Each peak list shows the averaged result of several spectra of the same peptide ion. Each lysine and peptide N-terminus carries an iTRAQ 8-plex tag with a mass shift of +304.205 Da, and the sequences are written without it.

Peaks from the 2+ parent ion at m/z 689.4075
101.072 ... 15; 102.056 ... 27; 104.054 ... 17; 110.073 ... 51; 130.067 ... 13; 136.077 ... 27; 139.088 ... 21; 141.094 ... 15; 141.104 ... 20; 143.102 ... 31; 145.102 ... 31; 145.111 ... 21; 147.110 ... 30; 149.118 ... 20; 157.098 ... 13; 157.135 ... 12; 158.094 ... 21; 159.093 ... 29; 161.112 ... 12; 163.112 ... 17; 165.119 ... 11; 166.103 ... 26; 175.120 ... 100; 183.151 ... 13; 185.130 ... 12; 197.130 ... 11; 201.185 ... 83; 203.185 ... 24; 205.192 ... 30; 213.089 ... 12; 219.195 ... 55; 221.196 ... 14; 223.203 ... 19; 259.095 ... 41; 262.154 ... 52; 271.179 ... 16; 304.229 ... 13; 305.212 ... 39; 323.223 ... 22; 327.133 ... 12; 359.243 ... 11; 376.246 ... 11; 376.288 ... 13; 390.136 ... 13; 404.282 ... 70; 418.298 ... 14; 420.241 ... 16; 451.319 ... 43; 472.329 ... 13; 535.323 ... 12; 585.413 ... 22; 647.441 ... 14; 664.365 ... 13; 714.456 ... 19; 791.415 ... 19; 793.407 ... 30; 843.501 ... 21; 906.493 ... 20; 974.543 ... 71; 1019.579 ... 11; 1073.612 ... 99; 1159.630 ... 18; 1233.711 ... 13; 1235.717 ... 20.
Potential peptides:
- VMEEILALR [99%]
Formula: C54[13C]7H108N15[15N]O17S
Intensity explained: 34%
Cleavages seen: 7 of 8
Protein match: Oligopeptidase A (prlC, P27298)
Location: 258-266
Species: Escherichia coli
Fragment assignments: imm E 102.056, imm M 104.054, y1-NH3 158.094, y1 175.120, y2-NH3 271.179, tag ion 305.212, y3 359.243, a1 376.288, int(MEE) 390.136, b1 404.282, y4 472.329, b2 535.323, y5 585.413, b3 664.365, y6 714.456, b4 793.407, y7 843.501, b5 906.493, y8 974.543, b6 1019.579

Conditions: The sample was sourced from Escherichia coli. Fragmented by HCD.